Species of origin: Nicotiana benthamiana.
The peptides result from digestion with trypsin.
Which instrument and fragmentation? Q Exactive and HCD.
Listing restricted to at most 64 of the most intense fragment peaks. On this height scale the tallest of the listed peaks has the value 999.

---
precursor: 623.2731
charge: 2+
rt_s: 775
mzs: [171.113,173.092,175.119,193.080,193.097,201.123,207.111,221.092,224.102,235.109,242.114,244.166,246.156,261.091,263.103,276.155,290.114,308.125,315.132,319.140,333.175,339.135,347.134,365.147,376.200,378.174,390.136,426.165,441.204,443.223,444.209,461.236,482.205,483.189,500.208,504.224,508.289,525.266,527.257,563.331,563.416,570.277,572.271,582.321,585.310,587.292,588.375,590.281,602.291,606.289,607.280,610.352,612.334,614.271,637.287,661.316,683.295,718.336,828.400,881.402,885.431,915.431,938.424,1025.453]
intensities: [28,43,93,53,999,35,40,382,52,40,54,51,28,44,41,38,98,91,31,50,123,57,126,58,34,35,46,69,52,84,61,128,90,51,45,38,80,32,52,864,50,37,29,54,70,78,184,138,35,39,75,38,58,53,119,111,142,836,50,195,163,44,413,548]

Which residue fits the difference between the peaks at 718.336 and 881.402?
The step is 163.066; tyrosine (Y) has residue mass 163.063 and matches it.

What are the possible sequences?
#1 GYSGYGAEQGEK (confidence 0.99)

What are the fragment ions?
193.097 [a2] | 221.092 [b2] | 276.155 [y2] | 290.114 [b3-H2O] | 308.125 [b3] | 315.132 [EQG internal] | 333.175 [y3] | 347.134 [b4-H2O] | 365.147 [b4] | 441.204 [y8^2] | 443.223 [y4-H2O] | 444.209 [y4-NH3] | 461.236 [y4] | 504.224 [y10-H2O^2] | 572.271 [y5-H2O] | 590.281 [y5] | 614.271 [prec-H2O^2] | 661.316 [y6] | 718.336 [y7] | 881.402 [y8] | 938.424 [y9] | 1025.453 [y10]